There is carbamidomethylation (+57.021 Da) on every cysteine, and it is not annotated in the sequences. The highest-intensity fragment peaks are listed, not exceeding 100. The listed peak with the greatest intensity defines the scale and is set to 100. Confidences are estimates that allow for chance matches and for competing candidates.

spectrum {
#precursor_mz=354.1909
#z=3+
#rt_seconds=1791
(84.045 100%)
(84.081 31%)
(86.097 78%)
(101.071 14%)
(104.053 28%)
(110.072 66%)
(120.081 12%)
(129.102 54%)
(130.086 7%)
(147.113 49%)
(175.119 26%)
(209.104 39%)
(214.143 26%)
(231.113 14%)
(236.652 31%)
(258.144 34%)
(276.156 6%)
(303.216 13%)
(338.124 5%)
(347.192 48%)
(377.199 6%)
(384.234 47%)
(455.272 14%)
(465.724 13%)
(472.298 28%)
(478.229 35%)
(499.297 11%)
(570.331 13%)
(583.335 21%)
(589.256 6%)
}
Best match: IRNAQMAEK (almost certain)
Mods: none
Elemental formula: C43H77N15O14S
Precursor mass error: +1.3 ppm
Explained intensity: 67%
Backbone bonds with an ion: 6 of 8
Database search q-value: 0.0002
Source protein: Small ribosomal subunit protein uS8 (rpsH, Q88QM1)
Residues: 14-22
Matched peaks: imm. E-H2O (84.045) | imm. L/I (86.097) | y1-H2O (129.102) | y1 (147.113) | y3 (347.192) | b3 (384.234) | y4 (478.229) | y2-H2O (258.144) | imm. K-NH3 (84.081) | imm. M (104.053) | b5 (583.335) | imm. Q (101.071) | b4 (455.272) | y8-NH3 2+ (465.724) | y1-NH3 (130.086) | y2 (276.156) | y5-NH3 (589.256)

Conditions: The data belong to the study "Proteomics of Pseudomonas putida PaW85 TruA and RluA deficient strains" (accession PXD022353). The sample originates from Pseudomonas putida KT2440. Recorded for this sample: strain: PaW85 (KT2440 isogenic); material: whole cells; genotype: rluA deletion; medium: M9 glucose + casamino acids; time: mid-log phase. Digest: trypsin. Acquired on LTQ Orbitrap XL.